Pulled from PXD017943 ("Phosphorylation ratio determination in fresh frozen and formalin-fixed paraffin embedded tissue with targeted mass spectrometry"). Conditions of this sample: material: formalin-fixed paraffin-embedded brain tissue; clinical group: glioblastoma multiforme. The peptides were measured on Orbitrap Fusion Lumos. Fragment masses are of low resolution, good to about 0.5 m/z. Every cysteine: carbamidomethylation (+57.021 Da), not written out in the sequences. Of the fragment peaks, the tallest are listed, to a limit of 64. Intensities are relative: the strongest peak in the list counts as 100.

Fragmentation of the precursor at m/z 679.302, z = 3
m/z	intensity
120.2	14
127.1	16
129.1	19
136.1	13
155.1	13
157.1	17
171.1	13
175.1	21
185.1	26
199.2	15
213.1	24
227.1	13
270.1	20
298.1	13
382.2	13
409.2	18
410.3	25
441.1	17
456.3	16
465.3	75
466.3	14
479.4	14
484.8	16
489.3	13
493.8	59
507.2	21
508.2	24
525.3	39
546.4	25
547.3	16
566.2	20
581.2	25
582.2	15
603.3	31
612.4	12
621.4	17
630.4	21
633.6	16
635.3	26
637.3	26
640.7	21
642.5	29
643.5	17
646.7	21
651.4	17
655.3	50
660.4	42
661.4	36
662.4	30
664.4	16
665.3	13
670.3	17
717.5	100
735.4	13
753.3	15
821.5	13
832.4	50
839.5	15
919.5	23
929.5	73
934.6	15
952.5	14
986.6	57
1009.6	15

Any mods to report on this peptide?
Yes. On the peptide: phosphorylation on S3.

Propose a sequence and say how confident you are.
#1 CLS[+79.9663]PGSAPSLGPDGGGGGSGLR (prob. 98%)

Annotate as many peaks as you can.
717.5 y9, 465.3 y11++, 929.5 y11, 493.8 y12++, 986.6 y12, 832.4 y10, 655.3 b7-H3PO4, 660.4 y8, 603.3 y7, 642.5 y15++ or y8-H2O, 546.4 y6, 646.7 precursor-H3PO4+++, 175.1 y1, 651.4 b13-H2O++, 441.1 b3, 839.5 b9-H3PO4, 753.3 b7, 952.5 b10-H3PO4, 489.3 y5

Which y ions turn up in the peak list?
y1, y5, y6, y7, y8, y9, y10, y11 and y12.

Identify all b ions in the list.
b3 and b7.

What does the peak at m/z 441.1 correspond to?
That peak, m/z 441.1, is b3: the first 3 residues (CLS), charge 1+.

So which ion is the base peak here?
The peak at m/z 717.5 is y9: the last 9 residues (GGGGGSGLR), charge 1+.